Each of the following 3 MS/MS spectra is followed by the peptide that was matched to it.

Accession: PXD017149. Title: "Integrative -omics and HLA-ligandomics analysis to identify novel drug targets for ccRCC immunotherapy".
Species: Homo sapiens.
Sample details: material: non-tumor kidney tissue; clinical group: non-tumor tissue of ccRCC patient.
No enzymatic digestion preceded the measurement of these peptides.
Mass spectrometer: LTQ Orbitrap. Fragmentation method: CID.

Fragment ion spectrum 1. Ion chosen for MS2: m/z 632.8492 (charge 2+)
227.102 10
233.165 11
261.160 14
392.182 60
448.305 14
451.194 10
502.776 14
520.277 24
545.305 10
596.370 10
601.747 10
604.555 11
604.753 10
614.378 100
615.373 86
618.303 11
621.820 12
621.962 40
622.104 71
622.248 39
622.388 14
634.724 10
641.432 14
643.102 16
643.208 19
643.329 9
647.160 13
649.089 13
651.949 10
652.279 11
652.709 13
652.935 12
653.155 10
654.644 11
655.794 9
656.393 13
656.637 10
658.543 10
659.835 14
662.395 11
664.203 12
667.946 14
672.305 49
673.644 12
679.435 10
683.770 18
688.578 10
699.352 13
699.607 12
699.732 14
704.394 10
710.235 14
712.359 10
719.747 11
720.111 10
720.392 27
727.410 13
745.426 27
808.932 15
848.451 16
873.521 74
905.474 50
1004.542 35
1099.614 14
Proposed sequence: FLVGGASLKPEF
Assignment confidence: confident
Competing matches: none close
Precursor error: -2.0 ppm
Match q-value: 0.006
Source protein: Triosephosphate isomerase (TPI1, P60174)
Position in protein: 230-241
Stretches of unproven order: F1-L2, G5-A6, S7-L8, P10-E11
Labelled peaks: 233.165 a2 | 261.160 b2 | 392.182 y3 | 502.776 y10++ | 520.277 y4 | 545.305 b6 | 720.392 y6 | 727.410 b8-H2O | 745.426 b8 | 848.451 y8 | 873.521 b9 | 905.474 y9 | 1004.542 y10 | 1099.614 b11

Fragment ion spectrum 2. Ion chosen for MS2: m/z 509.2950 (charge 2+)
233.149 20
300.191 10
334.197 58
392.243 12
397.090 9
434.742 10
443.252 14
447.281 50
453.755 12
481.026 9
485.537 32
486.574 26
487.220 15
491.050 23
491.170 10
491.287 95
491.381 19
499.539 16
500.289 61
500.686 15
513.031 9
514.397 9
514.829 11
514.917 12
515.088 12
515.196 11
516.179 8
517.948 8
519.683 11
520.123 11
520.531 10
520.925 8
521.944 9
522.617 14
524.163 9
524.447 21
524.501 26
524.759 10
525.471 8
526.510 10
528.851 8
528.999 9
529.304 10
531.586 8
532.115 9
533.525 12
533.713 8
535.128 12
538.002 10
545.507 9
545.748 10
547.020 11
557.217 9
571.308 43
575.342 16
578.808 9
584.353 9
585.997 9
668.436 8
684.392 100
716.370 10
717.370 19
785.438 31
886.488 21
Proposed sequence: LSIEQLTTL
Assignment confidence: confident
Competing matches: none close
Precursor error: +0.1 ppm
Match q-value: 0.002
Source protein: Signal transducer and activator of transcription 3 (STAT3, P40763)
Position in protein: 520-528
Stretches of unproven order: L1-E4
Labelled peaks: 233.149 y2 | 334.197 y3 | 443.252 b4 | 447.281 y4 | 500.289 parent-H2O++ | 571.308 b5 | 575.342 y5 | 684.392 b6 | 785.438 b7 | 886.488 b8

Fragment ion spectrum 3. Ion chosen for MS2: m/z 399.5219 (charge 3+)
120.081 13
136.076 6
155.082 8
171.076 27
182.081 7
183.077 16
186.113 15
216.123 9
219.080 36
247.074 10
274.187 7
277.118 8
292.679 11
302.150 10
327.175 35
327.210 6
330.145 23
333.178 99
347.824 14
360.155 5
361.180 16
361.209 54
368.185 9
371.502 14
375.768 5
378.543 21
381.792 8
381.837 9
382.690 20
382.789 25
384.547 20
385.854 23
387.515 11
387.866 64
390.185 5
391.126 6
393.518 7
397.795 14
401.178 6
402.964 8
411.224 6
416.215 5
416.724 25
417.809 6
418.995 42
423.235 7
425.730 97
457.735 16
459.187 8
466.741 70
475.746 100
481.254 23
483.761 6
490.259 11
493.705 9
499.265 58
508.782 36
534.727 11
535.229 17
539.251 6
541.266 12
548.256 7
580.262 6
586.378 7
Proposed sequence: DMEKIWHHT
Assignment confidence: fairly confident
Competing matches: none close
Precursor error: -0.5 ppm
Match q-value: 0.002
Stretches of unproven order: K4-I5, W6-H8
Labelled peaks: 219.080 a2 | 247.074 b2 | 361.180 y8+++ | 393.518 parent-H2O+++ | 411.224 y6++ | 466.741 y7-H2O++ | 475.746 y7++ | 539.251 b8++ | 541.266 y8++ | 580.262 y4